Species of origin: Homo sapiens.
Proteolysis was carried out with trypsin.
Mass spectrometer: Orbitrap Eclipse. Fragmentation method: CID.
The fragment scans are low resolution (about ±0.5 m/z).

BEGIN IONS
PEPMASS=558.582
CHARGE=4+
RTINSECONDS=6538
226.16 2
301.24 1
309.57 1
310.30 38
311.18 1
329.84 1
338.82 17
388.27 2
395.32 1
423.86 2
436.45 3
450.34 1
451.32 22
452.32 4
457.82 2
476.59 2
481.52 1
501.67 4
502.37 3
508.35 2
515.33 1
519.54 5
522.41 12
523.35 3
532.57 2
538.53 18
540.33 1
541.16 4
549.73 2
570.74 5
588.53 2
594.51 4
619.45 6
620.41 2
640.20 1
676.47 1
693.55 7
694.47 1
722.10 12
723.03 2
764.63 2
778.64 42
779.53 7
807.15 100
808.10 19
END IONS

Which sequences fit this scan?
(tmtpro)-FIQEIEHALGLGPAK(tmtpro) 99%

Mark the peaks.
  310.30 y3++
  338.82 y4++
  451.32 y1
  452.32 b1
  522.41 y2
  523.35 y2 isotope
  619.45 y3
  620.41 y3 isotope
  722.10 b10++
  778.64 b11++
  807.15 b12++

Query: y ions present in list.
y1, y2, y3 and y4.

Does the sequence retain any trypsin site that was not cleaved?
Count: 0.

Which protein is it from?
Exocyst complex component 4 (EXOC4, Q96A65), residues 506 to 520.

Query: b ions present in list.
b1, b10, b11 and b12.